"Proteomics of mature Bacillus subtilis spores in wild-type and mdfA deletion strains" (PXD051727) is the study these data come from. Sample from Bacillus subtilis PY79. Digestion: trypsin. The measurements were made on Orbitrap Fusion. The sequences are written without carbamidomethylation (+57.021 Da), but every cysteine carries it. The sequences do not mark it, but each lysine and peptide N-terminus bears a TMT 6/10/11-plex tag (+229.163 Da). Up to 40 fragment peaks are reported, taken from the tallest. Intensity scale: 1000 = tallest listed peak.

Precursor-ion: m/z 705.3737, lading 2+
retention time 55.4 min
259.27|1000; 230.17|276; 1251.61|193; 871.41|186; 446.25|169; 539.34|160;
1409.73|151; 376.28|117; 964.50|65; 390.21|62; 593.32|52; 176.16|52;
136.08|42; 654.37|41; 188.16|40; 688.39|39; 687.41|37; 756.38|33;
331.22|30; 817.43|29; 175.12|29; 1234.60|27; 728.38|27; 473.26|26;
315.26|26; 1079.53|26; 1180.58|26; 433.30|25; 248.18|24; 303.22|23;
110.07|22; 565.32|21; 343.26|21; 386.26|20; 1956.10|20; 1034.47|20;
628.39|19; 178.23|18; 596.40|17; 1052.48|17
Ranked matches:
#1 TDFYDYK, high
Mods: only the fixed ones | Elemental formula: C61[13C]8H98N10[15N]2O19 | Mass error: +3.4 ppm | Intensity explained: 45% | Cleavages seen: 6 of 6 | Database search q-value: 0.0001 | Observed mass: 1408.733 Da
Marked peaks:
259.27|1000 unknown; 230.17|276 tag ion; 1251.61|193 unknown; 871.41|186 b5; 446.25|169 b2; 539.34|160 y2;
1409.73|151 precursor; 376.28|117 y1; 964.50|65 y5; 390.21|62 unknown; 593.32|52 b3; 176.16|52 unknown;
136.08|42 imm. Y; 654.37|41 y3; 188.16|40 unknown; 688.39|39 unknown; 687.41|37 unknown; 756.38|33 b4;
331.22|30 b1; 817.43|29 y4; 175.12|29 unknown; 1234.60|27 unknown; 728.38|27 a4; 473.26|26 unknown;
315.26|26 unknown; 1079.53|26 y6; 1180.58|26 unknown; 433.30|25 unknown; 248.18|24 unknown; 303.22|23 a1;
110.07|22 unknown; 565.32|21 a3; 343.26|21 unknown; 386.26|20 unknown; 1956.10|20 unknown; 1034.47|20 b6;
628.39|19 unknown; 178.23|18 unknown; 596.40|17 unknown; 1052.48|17 unknown